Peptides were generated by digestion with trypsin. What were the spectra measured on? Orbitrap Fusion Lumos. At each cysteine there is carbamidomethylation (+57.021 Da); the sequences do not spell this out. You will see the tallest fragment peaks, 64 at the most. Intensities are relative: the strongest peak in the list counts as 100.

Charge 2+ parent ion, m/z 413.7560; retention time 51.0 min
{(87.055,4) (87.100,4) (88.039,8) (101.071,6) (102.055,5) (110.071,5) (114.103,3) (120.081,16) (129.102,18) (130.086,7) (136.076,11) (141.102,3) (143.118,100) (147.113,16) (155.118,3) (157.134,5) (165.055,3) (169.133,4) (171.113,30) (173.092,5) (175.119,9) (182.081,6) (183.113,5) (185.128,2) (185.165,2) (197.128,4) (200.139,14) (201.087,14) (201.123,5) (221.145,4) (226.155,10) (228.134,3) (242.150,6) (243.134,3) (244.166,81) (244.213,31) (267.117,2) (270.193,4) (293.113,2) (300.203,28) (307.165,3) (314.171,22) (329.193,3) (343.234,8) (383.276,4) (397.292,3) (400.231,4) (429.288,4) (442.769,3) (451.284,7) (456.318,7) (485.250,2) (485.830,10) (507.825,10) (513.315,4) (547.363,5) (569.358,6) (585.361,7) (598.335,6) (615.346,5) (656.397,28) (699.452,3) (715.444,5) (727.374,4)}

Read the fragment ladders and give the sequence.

The neutral mass is 825.497 Da for the 2+ precursor at m/z 413.7560.

y ions read from the C-terminal end; the starting point is water plus a proton (19.018):
y1 147.113: +128.095 = K
y2 244.166: +97.053 = P
y3 343.234: +99.068 = V
y4 456.318: +113.084 = L/I
y5 585.361: +129.043 = E
y6 656.397: +71.036 = A
Final y -> MH+: 170.11 = a gap that may be A + V, or G + L/I (this step gives no order)

For the b series, read from the N-terminus and start from a proton (1.007):
b2 171.113: +170.106 = a gap that may be A + V, or G + L/I (this step gives no order)
b3 242.150: +71.037 = A

Putting the steps together: (170.106 Da)AELVPK. This is not a full sequence. Each L may be isoleucine.

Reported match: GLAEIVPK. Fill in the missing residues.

170.106: GL, 170.106 by calculation
The peptide's calculated mass is 825.496 Da.

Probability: 99%
Annotation:
ion	m/z
a2+	143.118
y2+	244.166
b2+	171.113
y6+	656.397
internal LAE	314.171
y1-H2O+	129.102
y1+	147.113
internal AE	201.087
y2-H2O+	226.155
y3+	343.234
y5+	585.361
y4+	456.318
y1-NH3+	130.086
b3+	242.150
internal AE-CO	173.092
Imm-E	102.055
internal LA-CO	157.134
internal VP-CO	169.133
internal VP	197.128
internal EI	243.134
internal LA	185.128